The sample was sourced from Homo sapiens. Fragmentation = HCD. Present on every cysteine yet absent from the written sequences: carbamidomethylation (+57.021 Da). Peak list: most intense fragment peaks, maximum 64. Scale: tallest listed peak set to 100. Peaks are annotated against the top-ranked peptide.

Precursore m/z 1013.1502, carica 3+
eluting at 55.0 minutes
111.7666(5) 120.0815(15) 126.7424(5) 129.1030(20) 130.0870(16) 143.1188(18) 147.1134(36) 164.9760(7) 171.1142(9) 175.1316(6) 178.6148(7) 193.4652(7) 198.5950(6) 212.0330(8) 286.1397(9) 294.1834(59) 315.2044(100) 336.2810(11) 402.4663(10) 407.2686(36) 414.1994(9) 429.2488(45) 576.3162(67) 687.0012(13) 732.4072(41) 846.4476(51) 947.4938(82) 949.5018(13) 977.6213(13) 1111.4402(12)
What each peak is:
120.0815: imm F
129.1030: y1-H2O
130.0870: y1-NH3
147.1134: y1
315.2044: y3
429.2488: y4
576.3162: y5
732.4072: y7
846.4476: y8
947.4938: y9
Top hit: LQHFRTTPRCYVCDQQTNGVFNPAK, very likely
PTMs: only the fixed ones
Formula: C131H201N41O39S2
Share of listed intensity explained: 64%
Cleavages seen: 7 of 24
Species: Homo sapiens
Observed mass: 3036.429 Da